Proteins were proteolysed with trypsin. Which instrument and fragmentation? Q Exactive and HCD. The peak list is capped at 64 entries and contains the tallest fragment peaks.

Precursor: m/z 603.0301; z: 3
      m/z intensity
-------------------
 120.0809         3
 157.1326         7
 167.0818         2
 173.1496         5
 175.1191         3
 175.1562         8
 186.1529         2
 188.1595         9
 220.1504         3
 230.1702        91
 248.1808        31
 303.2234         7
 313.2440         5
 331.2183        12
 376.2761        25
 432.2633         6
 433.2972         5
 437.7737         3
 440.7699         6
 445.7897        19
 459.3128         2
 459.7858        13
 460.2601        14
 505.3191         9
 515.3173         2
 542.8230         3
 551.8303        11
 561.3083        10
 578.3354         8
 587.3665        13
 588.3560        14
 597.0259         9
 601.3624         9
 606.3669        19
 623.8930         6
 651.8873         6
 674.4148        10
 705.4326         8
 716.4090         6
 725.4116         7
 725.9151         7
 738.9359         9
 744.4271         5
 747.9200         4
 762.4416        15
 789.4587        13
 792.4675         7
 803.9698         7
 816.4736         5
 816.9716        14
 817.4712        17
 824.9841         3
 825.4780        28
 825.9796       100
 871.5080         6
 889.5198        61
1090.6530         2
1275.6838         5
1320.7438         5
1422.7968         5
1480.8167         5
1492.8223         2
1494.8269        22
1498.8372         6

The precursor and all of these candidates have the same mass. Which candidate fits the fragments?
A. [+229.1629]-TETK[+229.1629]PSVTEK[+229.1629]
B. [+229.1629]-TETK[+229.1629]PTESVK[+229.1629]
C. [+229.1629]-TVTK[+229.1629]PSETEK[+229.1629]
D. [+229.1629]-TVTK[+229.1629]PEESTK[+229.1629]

A ([+229.1629]-TETK[+229.1629]PSVTEK[+229.1629]). Series b and y, matched ions: 17 for A, 11 for B, 8 for C and 4 for D.

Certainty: 0.99
Assigned peaks:
230.17,whole tag
303.22,a1
331.22,b1
376.28,y1
432.26,a2
459.79,b4^2
460.26,b2
505.32,y2
542.82,b6-18^2
551.83,b6^2
561.31,b3
588.36,y3-18
597.03,p-18^3
601.36,b7^2
606.37,y3
623.89,y7^2
651.89,b8^2
674.41,y8^2
705.43,y4
716.41,b9^2
738.94,y9^2
792.47,y5
871.51,y6-18
889.52,y6